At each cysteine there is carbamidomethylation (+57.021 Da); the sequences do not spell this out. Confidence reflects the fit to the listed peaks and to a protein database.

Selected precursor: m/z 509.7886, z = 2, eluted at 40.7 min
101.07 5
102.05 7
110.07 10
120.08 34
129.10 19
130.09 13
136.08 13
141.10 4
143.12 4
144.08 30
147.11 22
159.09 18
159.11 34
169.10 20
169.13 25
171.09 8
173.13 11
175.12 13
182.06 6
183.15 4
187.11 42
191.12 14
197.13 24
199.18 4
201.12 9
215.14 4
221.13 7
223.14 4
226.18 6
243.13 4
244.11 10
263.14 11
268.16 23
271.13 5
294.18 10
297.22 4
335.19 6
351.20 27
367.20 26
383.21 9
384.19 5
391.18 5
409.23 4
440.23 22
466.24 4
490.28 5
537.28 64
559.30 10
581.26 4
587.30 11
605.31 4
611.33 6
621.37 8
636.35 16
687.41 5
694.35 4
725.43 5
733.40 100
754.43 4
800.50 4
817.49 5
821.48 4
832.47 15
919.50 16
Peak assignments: {"y6": 733.40, "y4": 537.28, "b2": 187.11, "immonium F": 120.08, "a2": 159.11, "y3": 351.20, "y6²⁺": 367.20, "internal VP-CO": 169.13, "internal VP": 197.13, "b3-H2O": 268.16, "internal PVWG": 440.23, "y1": 147.11, "b2-H2O": 169.10, "y1-H2O": 129.10, "immonium W": 159.09, "y5": 636.35, "y8": 919.50, "y7": 832.47, "y1-NH3": 130.09, "internal PVWGF": 587.30, "y2": 294.18, "internal WG": 244.11, "internal PVW": 383.21, "internal WGF": 391.18}
Best candidate: VSVPVWGFK
Estimated confidence: 99%
Mods: none; Elemental formula: C51H75N11O11; Calculated mass: 1017.5648 Da; Precursor error: -2.1 ppm; Matched intensity: 69%; Cleavages seen: 8 of 8; Protein match: Proline-rich AKT1 substrate 1 (AKT1S1, Q96B36); Taxon: Homo sapiens; Observed mass: 1017.563 Da; Residues whose order the peaks leave open: none

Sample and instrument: The sample derives from Homo sapiens. Sample details: run type: fraction series; strain: HCCLM3; material: cells; health: hepatocellular carcinoma; method: Q Exactive, data-dependent LC-MS/MS. Ions fragmented via HCD.